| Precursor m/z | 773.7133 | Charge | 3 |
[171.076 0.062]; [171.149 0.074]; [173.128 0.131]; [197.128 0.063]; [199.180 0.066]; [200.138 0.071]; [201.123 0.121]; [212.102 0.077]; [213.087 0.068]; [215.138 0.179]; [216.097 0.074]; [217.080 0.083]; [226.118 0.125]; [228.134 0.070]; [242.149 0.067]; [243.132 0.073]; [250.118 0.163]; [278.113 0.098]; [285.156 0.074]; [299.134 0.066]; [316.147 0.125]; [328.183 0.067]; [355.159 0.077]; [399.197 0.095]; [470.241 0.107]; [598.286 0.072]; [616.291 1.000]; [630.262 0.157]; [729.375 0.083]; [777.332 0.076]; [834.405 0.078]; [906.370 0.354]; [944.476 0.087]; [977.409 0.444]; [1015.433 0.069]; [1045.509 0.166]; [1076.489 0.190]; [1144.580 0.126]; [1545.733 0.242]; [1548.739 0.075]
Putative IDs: {"[+57.0215]-INNAC[+57.0215]FEAVVVTNTIPQEDK": 0.75}
Measured neutral mass: 2318.118 Da
Fragment matches:
internal VT-CO 173.13
internal TI-H2O 197.13
internal VT 201.12
internal TI 215.14
internal TN 216.10
internal PQ 226.12
b2 285.16
internal PQE 355.16
b3 399.20
b4 470.24
y5-H2O 598.29
y5 616.29
b5 630.26
y6 729.38
b6 777.33
b7 906.37
y8 944.48
b8 977.41
y9 1045.51
b9 1076.49
y10 1144.58

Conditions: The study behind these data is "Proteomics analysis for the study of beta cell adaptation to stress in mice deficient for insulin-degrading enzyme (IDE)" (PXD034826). Taxon: Mus musculus. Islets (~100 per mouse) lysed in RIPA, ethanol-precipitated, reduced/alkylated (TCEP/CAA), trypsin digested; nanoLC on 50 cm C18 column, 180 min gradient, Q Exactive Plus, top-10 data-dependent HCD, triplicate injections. Experimental condition: strain: NOD; material: pancreatic islets. Enzymatic digestion was performed using trypsin. The peak lists were processed by MaxQuant, which moves fragments of known charge to their 1+ m/z.